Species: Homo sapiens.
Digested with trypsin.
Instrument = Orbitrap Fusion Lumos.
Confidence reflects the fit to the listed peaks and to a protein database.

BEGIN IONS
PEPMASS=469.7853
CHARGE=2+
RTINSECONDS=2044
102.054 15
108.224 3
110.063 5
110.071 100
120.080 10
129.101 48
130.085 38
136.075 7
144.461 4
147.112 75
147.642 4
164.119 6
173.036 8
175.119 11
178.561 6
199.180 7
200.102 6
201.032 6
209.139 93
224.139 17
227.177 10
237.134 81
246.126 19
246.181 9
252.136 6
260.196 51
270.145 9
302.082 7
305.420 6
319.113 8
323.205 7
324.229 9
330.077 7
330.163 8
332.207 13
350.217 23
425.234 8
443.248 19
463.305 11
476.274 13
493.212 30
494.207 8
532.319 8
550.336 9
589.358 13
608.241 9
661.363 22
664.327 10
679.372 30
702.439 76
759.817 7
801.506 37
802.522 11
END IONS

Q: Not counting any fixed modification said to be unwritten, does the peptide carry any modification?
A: No reportable modification.

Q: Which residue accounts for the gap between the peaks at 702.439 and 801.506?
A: Subtraction gives 99.067, which matches the residue mass of valine (V) (99.068).

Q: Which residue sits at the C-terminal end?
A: Lysine, written K.

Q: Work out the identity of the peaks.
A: 147.112 is y1 +K | 260.196 is y2 +I | 476.274 is y4 +SE | 589.358 is y5 +L | 702.439 is y6 +I | 801.506 is y7 +V | 237.134 is b2 +HV | 350.217 is b3 +I | 463.305 is b4 +L | 550.336 is b5 +S | 679.372 is b6 +E | 129.101 is y1-H2O | 130.085 is y1-NH3 | 332.207 is b3-H2O | 532.319 is b5-H2O | 661.363 is b6-H2O | 209.139 is a2 | 199.180 is int(IL-CO) | 227.177 is int(IL) | 330.163 is int(LSE) | 443.248 is int(ILSE) | 102.054 is E immonium | 110.071 is H immonium

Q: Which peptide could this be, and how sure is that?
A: HVILSEIK (firm, 99%)

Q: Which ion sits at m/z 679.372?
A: The identity of the m/z 679.372 peak is b6: the first 6 residues (HVILSE), charge 1+.

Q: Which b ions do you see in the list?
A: b2, b3, b4, b5 and b6.